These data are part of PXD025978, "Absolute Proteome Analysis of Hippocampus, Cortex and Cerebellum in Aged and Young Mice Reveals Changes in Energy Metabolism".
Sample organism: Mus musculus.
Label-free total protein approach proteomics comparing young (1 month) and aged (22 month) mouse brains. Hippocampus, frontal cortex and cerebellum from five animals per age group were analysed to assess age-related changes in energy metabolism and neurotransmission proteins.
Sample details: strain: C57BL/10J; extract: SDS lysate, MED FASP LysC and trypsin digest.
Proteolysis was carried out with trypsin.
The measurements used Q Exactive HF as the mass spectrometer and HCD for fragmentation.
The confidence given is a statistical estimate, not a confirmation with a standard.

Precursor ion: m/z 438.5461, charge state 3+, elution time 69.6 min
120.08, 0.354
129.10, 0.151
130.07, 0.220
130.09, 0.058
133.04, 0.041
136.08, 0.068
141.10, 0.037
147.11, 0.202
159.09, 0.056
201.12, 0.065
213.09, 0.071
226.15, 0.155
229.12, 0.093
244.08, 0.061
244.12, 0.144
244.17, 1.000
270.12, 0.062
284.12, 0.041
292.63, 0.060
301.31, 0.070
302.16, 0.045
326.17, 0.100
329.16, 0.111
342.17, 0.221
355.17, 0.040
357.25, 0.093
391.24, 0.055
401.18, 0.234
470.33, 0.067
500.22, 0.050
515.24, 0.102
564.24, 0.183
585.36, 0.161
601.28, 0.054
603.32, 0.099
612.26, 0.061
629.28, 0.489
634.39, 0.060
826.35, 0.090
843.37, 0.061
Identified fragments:
* 147.11 = y1
* 391.24 = y3
* 603.32 = y5
* 302.16 = y5²⁺
* 401.18 = b3
* 564.24 = b4
* 129.10 = y1-H2O
* 130.09 = y1-NH3
* 326.17 = internal-PDL
* 120.08 = imm(F)
* 136.08 = imm(Y)
Candidate peptides:
1. REDYFPDLMK 99%
Mods: none
Molecular formula: C59H88N14O18S
Explained intensity: 29%
Backbone bonds with an ion: 5 of 9
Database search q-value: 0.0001
From protein: Actin-histidine N-methyltransferase (Setd3, Q91WC0)
Position in protein: 75-84
Observed mass: 1312.616 Da
Residues the ladder does not order: R1-D3, P6-D7, L8-M9
Probable co-eluting peptide: GRDWNVDLIPK, 3+, precursor 438.24. Ions: y2 244.17, b3 329.16, y3 357.25, y4 470.33, b4 515.24, y5 585.36, b5 629.28, b7 843.37